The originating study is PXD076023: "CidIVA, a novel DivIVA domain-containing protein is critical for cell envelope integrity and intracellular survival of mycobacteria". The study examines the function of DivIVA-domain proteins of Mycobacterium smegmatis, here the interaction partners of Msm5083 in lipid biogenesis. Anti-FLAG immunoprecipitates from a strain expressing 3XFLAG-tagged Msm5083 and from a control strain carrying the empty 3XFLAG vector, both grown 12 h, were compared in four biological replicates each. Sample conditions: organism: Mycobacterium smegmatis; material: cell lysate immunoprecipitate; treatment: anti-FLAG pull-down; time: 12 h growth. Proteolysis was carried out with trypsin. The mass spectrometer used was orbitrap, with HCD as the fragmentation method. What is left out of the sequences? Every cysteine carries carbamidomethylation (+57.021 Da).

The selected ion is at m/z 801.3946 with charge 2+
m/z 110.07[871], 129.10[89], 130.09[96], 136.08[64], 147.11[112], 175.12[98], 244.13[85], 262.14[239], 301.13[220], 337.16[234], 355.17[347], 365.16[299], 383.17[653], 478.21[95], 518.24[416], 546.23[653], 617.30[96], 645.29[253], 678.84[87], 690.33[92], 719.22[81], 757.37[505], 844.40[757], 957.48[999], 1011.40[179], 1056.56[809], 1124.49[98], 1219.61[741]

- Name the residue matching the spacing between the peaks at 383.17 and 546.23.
  The gap equals 163.06 and corresponds to tyrosine (Y), which has a residue mass of 163.06.

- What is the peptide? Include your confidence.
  {"SGTHYVLSPANWNR": "99%"}

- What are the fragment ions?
  y1 175.12, y6 757.37, y7 844.40, y8 957.48, y9 1056.56, y10 1219.61, y11++ 678.84, b4 383.17, b5 546.23, b6 645.29, b4-H2O 365.16, a4 355.17, a5 518.24, a6 617.30, int. HY 301.13, immonium H 110.07, immonium Y 136.08